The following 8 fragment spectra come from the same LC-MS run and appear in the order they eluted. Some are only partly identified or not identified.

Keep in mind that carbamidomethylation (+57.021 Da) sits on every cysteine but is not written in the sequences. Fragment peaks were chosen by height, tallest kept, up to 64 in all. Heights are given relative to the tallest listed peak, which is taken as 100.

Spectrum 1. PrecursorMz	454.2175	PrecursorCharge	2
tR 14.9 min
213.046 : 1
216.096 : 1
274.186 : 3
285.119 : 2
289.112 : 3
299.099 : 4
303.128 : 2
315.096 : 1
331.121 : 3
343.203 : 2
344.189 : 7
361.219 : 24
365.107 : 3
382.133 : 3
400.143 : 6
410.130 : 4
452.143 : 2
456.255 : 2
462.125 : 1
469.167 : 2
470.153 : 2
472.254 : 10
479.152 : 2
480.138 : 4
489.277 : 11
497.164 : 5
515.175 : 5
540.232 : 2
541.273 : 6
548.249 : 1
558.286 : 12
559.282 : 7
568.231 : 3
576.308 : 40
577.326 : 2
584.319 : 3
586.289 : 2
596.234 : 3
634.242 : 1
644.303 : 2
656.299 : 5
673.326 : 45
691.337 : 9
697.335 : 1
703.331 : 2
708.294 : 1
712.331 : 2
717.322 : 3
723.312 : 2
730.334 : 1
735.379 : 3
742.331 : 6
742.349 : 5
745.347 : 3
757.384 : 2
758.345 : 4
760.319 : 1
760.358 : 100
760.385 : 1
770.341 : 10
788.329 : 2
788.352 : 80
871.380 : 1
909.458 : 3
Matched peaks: 274.186 y2; 361.219 y3; 489.277 y4; 576.308 y5; 673.326 y6; 760.358 y7; 634.242 b6; 344.189 y3-17; 472.254 y4-17; 559.282 y5-17; 656.299 y6-17; 742.349 y7-18; 216.096 int SQ; 285.119 int SQS-18; 303.128 int SQS; 400.143 int SD(-h2o)SQ
Likeliest peptide: FSD(-h2o)SQSVR
Estimated confidence: strong
Error: +1.0 ppm; Share of listed intensity explained: 55%; Order not fixed by the main ion series: V7-R8

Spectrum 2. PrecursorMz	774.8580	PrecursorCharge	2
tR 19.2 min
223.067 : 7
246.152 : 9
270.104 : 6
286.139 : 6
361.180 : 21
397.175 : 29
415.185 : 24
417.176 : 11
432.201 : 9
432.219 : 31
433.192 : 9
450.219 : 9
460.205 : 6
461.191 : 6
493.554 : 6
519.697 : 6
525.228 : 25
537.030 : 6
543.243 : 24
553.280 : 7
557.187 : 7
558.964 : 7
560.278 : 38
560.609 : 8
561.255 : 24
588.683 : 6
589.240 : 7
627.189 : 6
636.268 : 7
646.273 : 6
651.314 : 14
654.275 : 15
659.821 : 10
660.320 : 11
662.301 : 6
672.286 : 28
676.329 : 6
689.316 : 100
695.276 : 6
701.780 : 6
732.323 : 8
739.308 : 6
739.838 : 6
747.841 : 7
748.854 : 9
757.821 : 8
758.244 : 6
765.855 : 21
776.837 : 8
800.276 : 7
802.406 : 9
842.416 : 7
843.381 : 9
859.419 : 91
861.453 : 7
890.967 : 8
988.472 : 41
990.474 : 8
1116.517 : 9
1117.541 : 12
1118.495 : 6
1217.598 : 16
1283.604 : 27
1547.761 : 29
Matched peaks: 246.152 y2; 361.180 y3; 432.219 y4; 560.278 y5; 689.316 y6; 802.406 y7; 859.419 y8; 988.472 y9; 1116.517 y10; 1217.598 y11; 659.821 y12(2+); 433.192 b4; 561.255 b5; 842.416 y8-17; 651.314 y12-17(2+); 415.185 b4-18; 543.243 b5-18; 672.286 b6-18; 843.381 b8-17; 765.855 precursor-18(2+); 460.205 int TTQE; 660.320 y12(2+) iso1
Likeliest peptide: Q(deam)TTTQEGIEQADAR
Estimated confidence: very strong
Error: -3.2 ppm; Share of listed intensity explained: 59%; Order not fixed by the main ion series: Q1-T2, A13-R14

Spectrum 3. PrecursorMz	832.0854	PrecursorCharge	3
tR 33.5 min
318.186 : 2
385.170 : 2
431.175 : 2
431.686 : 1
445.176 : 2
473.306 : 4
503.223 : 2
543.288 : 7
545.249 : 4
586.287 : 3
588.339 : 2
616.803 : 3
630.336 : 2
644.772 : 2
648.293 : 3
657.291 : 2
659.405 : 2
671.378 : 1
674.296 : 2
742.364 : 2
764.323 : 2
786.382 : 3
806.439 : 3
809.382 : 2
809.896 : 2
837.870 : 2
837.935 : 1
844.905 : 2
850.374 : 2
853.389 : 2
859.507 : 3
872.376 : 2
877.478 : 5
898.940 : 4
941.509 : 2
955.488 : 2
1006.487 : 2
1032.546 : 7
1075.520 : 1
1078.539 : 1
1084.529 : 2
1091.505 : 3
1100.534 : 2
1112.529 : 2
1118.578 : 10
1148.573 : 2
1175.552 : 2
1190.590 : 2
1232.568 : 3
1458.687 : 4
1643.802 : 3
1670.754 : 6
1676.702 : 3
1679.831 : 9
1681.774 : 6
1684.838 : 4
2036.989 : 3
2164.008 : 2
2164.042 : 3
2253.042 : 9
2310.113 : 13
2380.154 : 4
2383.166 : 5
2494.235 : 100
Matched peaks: 473.306 y5; 588.339 y6; 806.439 y8; 877.478 y9; 543.288 y11(2+); 1458.687 y16; 2310.113 y24; 586.287 b6; 809.382 b17(2+); 844.905 b18(2+); 2164.008 b23; 2494.235 precursor
Likeliest peptide: LASGQQ(deam)LISHGSGGDAHAAFDAALAK
Estimated confidence: weak
Alternative assignments: LASGQ(deam)QLISHGSGGDAHAAFDAALAK [weak]

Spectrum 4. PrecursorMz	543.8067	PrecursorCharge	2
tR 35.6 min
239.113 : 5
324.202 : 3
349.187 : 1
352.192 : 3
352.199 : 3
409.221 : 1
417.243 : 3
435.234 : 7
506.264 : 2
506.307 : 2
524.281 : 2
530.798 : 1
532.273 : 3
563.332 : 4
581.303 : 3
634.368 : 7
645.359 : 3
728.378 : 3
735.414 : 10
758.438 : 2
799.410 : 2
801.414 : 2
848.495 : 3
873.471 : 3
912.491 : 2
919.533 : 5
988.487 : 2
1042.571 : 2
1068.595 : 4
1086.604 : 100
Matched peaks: -
Likeliest peptide: no reliable match

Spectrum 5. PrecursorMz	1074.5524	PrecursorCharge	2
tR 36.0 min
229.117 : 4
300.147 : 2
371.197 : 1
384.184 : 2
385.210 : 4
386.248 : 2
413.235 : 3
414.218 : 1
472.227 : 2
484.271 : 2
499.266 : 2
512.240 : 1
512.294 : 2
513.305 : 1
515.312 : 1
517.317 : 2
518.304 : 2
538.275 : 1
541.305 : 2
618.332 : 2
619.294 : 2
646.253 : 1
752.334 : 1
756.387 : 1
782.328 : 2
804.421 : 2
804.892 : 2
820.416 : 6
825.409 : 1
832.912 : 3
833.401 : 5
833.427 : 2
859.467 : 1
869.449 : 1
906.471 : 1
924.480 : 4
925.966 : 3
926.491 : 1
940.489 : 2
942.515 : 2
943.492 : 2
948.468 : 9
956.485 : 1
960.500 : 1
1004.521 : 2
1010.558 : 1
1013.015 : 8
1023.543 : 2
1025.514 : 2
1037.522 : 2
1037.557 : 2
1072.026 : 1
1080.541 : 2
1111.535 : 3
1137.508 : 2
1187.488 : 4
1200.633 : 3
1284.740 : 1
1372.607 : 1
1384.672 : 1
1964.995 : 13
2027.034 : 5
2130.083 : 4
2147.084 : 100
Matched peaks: 517.317 y5; 820.416 y8; 948.468 y10; 1111.535 y11; 804.421 y16(2+); 832.912 y17(2+); 960.500 y20(2+); 229.117 b2; 413.235 b4; 484.271 b5; 541.305 b6; 924.480 b10; 1037.557 b11; 1200.633 b12; 906.471 b10-18; 513.305 a6
Likeliest peptide: VEALAGPQGTLYGASSQ(deam)AGTLR
Estimated confidence: moderate
Alternative assignments: VEALAGPQGTLYGASSQAGTLR(cit) [very weak]

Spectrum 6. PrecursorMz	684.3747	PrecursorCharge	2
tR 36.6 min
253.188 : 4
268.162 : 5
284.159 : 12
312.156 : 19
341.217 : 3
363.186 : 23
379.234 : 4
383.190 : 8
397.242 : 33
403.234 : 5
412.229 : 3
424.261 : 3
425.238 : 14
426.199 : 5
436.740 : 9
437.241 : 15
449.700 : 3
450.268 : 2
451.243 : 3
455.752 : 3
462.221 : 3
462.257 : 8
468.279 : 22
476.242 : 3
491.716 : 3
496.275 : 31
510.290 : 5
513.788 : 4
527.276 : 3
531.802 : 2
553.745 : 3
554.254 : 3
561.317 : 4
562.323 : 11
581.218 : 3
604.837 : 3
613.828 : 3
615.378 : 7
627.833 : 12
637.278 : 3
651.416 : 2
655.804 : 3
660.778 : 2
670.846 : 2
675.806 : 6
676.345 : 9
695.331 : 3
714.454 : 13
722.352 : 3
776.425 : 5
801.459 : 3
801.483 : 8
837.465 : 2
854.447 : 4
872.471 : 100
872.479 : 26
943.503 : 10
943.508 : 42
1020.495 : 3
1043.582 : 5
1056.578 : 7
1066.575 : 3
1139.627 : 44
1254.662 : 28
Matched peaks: 363.186 y3; 462.257 y4; 561.317 y5; 676.345 y6; 872.471 y8; 436.740 y8(2+); 943.508 y9; 1056.578 y10; 1139.627 y11; 1254.662 y12; 627.833 y12(2+); 312.156 b3; 425.238 b4; 496.275 b5; 854.447 y8-18; 284.159 a3; 397.242 a4; 468.279 a5; 383.190 int DT(-h2o)LA; 510.290 int PVDVV
Likeliest peptide: LDT(-h2o)LAPVDVVSEK
Estimated confidence: strong
Error: +0.3 ppm; Share of listed intensity explained: 67%; Order not fixed by the main ion series: P6-V7, S11-K13

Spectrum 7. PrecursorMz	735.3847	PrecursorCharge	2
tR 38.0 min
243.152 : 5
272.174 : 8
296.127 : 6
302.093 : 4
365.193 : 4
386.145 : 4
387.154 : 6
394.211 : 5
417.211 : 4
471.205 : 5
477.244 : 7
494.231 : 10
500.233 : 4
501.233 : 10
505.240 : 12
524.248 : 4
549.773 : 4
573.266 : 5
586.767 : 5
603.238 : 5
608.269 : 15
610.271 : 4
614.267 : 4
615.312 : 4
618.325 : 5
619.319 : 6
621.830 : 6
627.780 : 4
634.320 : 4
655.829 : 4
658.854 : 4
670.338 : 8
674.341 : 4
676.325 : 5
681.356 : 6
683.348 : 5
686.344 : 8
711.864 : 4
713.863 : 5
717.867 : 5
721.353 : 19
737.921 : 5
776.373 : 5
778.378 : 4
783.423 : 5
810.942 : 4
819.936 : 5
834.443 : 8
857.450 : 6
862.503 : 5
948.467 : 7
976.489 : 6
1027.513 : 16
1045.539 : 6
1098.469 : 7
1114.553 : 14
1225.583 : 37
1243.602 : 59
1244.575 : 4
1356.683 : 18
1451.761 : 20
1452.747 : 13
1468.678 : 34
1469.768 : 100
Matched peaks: 365.193 y3; 494.231 y4; 608.269 y5; 721.353 y6; 834.443 y7; 948.467 y8; 1045.539 y9; 1114.553 y10; 1243.602 y11; 1356.683 y12; 862.503 b8; 1027.513 y9-18; 1225.583 y11-18; 670.338 y12-17(2+); 618.325 b6-18; 619.319 b6-17; 1469.768 precursor; 296.127 int ES(-h2o)P; 394.211 int S(-h2o)PNL; 681.356 int PNLLNE
Likeliest peptide: LIES(-h2o)PNLLNEMSK
Estimated confidence: strong
Error: -3.2 ppm; Share of listed intensity explained: 56%; Order not fixed by the main ion series: M11-K13

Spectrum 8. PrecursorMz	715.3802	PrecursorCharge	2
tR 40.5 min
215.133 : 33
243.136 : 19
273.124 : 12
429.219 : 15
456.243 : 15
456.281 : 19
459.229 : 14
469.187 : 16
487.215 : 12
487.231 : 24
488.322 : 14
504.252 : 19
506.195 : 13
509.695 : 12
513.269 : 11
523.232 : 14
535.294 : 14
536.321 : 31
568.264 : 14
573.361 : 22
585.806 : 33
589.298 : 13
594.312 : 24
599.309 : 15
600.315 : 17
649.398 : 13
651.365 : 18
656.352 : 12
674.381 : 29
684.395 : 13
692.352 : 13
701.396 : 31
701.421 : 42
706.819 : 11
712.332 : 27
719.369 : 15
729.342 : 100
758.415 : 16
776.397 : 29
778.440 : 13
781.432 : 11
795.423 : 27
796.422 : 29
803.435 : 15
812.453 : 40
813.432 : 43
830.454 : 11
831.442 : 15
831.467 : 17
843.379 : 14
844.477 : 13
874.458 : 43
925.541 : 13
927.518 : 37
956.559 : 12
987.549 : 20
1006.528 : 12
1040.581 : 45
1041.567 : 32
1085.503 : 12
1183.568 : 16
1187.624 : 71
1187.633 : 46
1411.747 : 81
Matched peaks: 573.361 y5; 684.395 y6; 813.432 y7; 1040.581 y9; 1187.633 y10; 594.312 y10(2+); 243.136 b2; 504.252 b4; 1085.503 b9; 456.281 y4-18; 795.423 y7-18; 796.422 y7-17; 585.806 y10-17(2+); 487.215 b4-17; 599.309 b5-18; 729.342 b6-17
Likeliest peptide: EIFNLEQ(-nh3)VEVVK
Estimated confidence: very weak
Alternative assignments: EIFN(-nh3)LEQVEVVK [very weak]

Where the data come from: Sample source (organism): Caulobacter vibrioides NA1000. The sample was digested using trypsin. Measured on timsTOF Pro.